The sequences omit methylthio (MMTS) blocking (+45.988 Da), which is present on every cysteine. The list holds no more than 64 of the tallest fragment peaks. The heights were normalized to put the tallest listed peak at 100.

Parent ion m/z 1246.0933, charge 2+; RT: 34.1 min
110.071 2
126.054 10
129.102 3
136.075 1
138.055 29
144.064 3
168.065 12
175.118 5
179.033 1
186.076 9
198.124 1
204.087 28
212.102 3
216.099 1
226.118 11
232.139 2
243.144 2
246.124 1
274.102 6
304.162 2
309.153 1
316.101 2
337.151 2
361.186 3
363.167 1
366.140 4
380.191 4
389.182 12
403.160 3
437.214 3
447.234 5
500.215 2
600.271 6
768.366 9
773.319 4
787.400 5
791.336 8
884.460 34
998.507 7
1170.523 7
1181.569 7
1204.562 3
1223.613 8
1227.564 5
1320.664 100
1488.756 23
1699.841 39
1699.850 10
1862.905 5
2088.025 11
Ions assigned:
  136.08 immonium Y
  175.12 y1
  198.12 int(PQ-CO)
  212.10 int(PN)
  216.10 int(SQ)
  226.12 int(PQ)
  232.14 y2
  246.12 a2
  380.19 int(PNPA)
  403.16 b3
  437.21 int(PPQN)
  447.23 y4
  500.22 b4
  787.40 y8
  884.46 y9
  998.51 y10
  1223.61 y12
  1320.66 y13
  1488.76 y15
  1699.85 y17
  1862.91 y18
Best hit: SWEPEYPNPAPPQNPPSGVSQGR [high]
PTMs: none; Theoretical neutral mass: 2490.1564 Da; Share of listed intensity explained: 50%; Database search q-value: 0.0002

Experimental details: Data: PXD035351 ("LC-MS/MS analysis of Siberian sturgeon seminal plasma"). Sample source (organism): Acipenser baerii. Sample conditions: material: seminal plasma; treatment: LH-RH injection. Peptides were generated by digestion with trypsin. Instrument used: Orbitrap Exploris 480.